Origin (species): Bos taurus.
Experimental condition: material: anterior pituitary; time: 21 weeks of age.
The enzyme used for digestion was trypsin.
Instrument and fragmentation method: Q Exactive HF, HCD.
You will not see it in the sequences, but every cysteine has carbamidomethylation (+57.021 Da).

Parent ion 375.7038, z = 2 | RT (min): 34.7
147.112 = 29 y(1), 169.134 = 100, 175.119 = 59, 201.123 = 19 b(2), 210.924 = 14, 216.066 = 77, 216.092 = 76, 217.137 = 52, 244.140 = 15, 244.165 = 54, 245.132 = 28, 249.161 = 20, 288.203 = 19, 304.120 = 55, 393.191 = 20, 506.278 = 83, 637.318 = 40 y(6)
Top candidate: LSQTSSK
Confidence: good
Other possibilities: none close
Mods: none
Bonds covered: 3 of 6
Order not fixed by the main ion series: Q3-S6